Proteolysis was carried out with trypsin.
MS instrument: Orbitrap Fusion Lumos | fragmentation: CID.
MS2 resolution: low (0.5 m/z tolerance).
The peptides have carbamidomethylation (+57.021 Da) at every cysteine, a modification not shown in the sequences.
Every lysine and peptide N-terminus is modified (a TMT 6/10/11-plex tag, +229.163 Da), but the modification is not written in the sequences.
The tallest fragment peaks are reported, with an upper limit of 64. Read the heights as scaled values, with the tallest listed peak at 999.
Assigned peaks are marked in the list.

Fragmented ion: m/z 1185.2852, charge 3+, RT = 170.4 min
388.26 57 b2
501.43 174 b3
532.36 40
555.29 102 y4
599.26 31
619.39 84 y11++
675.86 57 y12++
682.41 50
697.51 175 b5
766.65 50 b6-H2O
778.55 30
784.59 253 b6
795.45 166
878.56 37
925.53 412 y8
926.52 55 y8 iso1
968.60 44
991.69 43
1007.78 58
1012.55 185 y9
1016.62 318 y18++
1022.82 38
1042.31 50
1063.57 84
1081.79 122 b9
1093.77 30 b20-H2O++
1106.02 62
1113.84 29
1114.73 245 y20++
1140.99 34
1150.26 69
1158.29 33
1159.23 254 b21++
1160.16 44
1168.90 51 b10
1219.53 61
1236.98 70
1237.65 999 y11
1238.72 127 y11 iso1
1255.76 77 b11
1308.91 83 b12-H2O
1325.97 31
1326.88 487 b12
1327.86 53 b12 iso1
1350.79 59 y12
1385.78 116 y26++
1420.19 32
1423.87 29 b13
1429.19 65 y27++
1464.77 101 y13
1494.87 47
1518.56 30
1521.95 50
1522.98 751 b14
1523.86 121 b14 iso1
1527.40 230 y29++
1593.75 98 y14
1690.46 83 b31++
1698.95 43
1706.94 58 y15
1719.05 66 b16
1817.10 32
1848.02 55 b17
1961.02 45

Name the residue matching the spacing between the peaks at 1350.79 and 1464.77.
A difference of 113.98 is observed; it matches asparagine (N), residue mass 114.04.

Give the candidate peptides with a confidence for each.
SALPVSPSISSAPVPVEIENLPQSPGTDQHDR (prob. 99%)

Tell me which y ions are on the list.
y4, y8, y9, y11, y12, y13, y14, y15, y18, y20, y26, y27 and y29.